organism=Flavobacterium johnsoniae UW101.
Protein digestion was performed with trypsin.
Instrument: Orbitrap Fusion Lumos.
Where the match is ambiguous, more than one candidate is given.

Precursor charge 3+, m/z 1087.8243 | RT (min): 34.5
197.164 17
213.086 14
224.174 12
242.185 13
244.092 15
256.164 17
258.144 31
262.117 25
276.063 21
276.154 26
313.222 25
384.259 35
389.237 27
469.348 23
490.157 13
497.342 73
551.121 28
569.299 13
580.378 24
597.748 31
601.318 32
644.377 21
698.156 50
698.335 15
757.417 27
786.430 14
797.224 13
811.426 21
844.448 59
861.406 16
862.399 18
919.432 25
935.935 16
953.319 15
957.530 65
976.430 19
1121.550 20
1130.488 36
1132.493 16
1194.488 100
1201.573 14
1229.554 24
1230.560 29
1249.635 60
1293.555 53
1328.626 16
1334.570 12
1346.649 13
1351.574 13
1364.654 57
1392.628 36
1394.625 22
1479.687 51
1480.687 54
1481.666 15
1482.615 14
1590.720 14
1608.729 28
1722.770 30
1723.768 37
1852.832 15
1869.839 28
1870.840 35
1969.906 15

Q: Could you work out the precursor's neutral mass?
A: By the relation M = (m/z − 1.00728) × 3, M is 3260.451 Da.

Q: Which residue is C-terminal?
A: Lysine [K].

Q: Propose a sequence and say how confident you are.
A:
1) KLAAIM[+15.9949]C[+57.0215]DC[+57.0215]DVVFNEDDYELSRPDIEK [99%]

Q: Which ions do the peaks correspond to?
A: 276.154 is y2 | 389.237 is y3 | 601.318 is y5 | 757.417 is y6 | 844.448 is y7 | 957.530 is y8 | 1249.635 is y10 | 1364.654 is y11 | 1479.687 is y12 | 1608.729 is y13 | 1722.770 is y14 | 1869.839 is y15 | 242.185 is b2 | 313.222 is b3 | 384.259 is b4 | 497.342 is b5 | 644.377 is b6 | 919.432 is b8 | 1194.488 is b10 | 597.748 is b10++ | 1293.555 is b11 | 1392.628 is b12 | 258.144 is y2-H2O | 1346.649 is y11-H2O | 1590.720 is y13-H2O | 224.174 is b2-H2O | 580.378 is b6-CH4SO | 1130.488 is b10-CH4SO | 1229.554 is b11-CH4SO | 1328.626 is b12-CH4SO | 469.348 is a5 | 213.086 is int. PD | 244.092 is int. NE | 256.164 is int. LAA | 262.117 is int. FN | 276.063 is int. C[+57.0215]D | 490.157 is int. DC[+57.0215]DV | 551.121 is int. C[+57.0215]DC[+57.0215]D | 1230.560 is b11-CH4SO iso1 | 1480.687 is y12 iso1 | 1723.768 is y14 iso1 | 1870.840 is y15 iso1

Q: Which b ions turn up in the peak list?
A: b2, b3, b4, b5, b6, b8, b10, b11 and b12.

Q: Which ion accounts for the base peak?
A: The signal at m/z 1194.488 is annotated b10: the first 10 residues (KLAAIMCDCD), charge 1+.